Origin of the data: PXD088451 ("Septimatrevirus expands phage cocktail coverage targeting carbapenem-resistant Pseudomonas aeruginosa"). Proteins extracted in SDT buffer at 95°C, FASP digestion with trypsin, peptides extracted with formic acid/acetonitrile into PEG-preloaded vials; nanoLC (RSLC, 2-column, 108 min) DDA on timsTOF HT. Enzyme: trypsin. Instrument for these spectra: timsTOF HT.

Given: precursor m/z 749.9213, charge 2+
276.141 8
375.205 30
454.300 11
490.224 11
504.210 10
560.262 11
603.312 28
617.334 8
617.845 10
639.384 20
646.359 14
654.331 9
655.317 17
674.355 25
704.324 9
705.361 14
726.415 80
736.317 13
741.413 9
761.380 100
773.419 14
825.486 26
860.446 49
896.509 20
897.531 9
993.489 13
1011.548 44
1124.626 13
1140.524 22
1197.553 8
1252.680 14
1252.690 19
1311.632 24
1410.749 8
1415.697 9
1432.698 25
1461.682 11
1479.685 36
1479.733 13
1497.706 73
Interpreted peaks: 454.300 [y4] | 639.384 [y6] | 726.415 [y7] | 825.486 [y8] | 896.509 [y9] | 1011.548 [y10] | 1124.626 [y11] | 1252.690 [y12] | 375.205 [b3] | 603.312 [b5] | 674.355 [b6] | 773.419 [b7] | 860.446 [b8] | 617.845 [y12-H2O^2] | 646.359 [a6] | 741.413 [parent-NH3^2]
Putative peptide: VFQLDAVSGQPLPK (confidence 99%)
PTMs: none; Molecular formula: C69H111N17O20; Theoretical neutral mass: 1497.8191 Da; Precursor mass error: +5.9 ppm; Share of listed intensity explained: 47%; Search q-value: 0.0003; Precursor neutral mass: 1497.828 Da; Stretches of unproven order: V1-F2, G9-Q10, P11-K14